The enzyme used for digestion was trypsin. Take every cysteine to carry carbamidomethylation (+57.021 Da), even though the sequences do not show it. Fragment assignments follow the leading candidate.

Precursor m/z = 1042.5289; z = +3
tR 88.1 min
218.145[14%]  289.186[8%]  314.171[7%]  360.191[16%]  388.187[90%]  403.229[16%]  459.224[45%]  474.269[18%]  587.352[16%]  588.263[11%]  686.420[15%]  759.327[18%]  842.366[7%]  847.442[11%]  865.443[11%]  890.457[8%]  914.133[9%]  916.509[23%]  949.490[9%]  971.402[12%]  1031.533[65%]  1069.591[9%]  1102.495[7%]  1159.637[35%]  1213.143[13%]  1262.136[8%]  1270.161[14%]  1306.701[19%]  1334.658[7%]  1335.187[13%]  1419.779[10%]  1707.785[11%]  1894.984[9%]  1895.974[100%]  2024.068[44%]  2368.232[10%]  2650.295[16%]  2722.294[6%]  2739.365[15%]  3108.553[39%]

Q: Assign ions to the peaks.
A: 289.19 (y3+), 314.17 (internal-LAE), 360.19 (a3+), 388.19 (b3+), 403.23 (y4+), 459.22 (b4+), 474.27 (y5+), 587.35 (y6+), 588.26 (b5+), 686.42 (y7+), 759.33 (b7+), 842.37 (b8-H2O+), 916.51 (y9+), 971.40 (b9-H2O+), 1031.53 (y10+), 1102.50 (b10+), 1159.64 (y11+), 1306.70 (y12+), 1419.78 (y13+), 1895.97 (y17+), 2024.07 (y18+), 2650.30 (y24-NH3+)

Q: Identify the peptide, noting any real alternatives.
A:
  [Gln->pyro-Glu]-QYLAENGTEIKPYTDLFKDTEVLANAAK - 99%

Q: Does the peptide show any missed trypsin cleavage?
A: The peptide has 1, after K18.